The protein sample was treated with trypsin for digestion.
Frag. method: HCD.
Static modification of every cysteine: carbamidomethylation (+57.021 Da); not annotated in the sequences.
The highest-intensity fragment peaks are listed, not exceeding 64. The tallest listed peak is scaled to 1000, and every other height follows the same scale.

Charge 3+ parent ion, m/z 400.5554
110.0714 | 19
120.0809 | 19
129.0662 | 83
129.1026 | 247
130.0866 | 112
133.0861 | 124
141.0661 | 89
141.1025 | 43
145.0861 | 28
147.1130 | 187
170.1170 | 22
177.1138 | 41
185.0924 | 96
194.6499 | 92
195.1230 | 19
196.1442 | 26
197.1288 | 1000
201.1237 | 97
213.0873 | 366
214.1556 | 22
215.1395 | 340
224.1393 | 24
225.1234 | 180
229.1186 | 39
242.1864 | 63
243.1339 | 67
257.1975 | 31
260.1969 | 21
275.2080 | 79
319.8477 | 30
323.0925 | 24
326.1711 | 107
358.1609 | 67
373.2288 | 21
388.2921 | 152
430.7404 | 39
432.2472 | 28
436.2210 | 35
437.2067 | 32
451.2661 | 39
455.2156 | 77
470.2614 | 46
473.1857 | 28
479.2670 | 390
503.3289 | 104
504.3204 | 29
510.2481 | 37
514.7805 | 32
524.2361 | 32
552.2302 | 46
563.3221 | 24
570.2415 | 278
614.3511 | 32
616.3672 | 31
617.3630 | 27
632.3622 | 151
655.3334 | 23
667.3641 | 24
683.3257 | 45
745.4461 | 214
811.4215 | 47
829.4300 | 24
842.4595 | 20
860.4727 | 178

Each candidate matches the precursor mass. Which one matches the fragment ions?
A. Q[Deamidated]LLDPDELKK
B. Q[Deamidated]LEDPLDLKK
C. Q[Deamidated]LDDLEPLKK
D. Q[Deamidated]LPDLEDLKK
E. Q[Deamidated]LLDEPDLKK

Answer: D
Match counts for b and y ions: 8 for A, 6 for B, 8 for C, 12 for D and 6 for E.

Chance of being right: 99%
Matched peaks: y1 147.1130, y2 275.2080, y3 388.2921, y3^2 194.6499, y5 632.3622, y6 745.4461, y6^2 373.2288, y7 860.4727, y7^2 430.7404, y8^2 479.2670, y8^3 319.8477, b2 243.1339, b4 455.2156, y1-H2O 129.1026, y1-NH3 130.0866, y2-H2O 257.1975, y5-H2O 614.3511, y7-H2O 842.4595, y8-H2O^2 470.2614, b2-H2O 225.1234, b4-H2O 437.2067, a2 215.1395, int(LPD) 326.1711, int(DLE) 358.1609, int(DLED) 473.1857, int(PDLED) 570.2415, int(PDLEDL) 683.3257